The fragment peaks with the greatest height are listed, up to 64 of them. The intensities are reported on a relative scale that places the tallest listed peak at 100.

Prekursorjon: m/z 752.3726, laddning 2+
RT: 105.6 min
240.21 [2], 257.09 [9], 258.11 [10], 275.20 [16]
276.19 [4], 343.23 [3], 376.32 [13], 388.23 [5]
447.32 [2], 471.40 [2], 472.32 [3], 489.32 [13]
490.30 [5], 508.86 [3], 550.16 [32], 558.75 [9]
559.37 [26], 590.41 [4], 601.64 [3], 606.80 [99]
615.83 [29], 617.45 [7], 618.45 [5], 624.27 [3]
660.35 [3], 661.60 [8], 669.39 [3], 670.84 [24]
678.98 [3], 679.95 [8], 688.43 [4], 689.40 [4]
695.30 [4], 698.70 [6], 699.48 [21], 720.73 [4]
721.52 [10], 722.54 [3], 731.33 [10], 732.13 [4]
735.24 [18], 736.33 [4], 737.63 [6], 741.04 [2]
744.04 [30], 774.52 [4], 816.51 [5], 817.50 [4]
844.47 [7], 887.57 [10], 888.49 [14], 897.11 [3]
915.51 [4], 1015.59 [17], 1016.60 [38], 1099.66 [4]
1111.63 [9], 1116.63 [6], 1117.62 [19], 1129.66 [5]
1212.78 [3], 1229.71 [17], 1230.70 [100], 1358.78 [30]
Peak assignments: 275.20 -> y2 | 388.23 -> y3 | 489.32 -> y4 | 617.45 -> y5 | 688.43 -> y6 | 1111.63 -> y9 | 669.39 -> b3 | 816.51 -> b4 | 887.57 -> b5 | 1015.59 -> b6 | 1116.63 -> b7 | 1229.71 -> b8 | 258.11 -> y2-NH3 | 471.40 -> y4-H2O | 472.32 -> y4-NH3 | 1099.66 -> b7-NH3 | 1212.78 -> b8-NH3 | 490.30 -> y4 iso1
Best candidate: [+229.1629]-YEM[+15.9949]FAQTLQQ
Chance of being right: 99%
Modified residues: a TMT 6/10/11-plex tag on the N-terminus and oxidation on M3
Chemical formula: C64[13C]4H103N14[15N]O21S
Backbone bonds with an ion: 7 of 9
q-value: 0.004
Species: Homo sapiens
Specificity: one end was not made by the enzyme
Residues the ladder does not order: E2-M3

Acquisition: The analysed material came from Homo sapiens. Protein digestion was performed with trypsin. Instrument: Orbitrap Fusion Lumos (fragmentation by CID). Fragment m/z values are accurate only to about 0.5.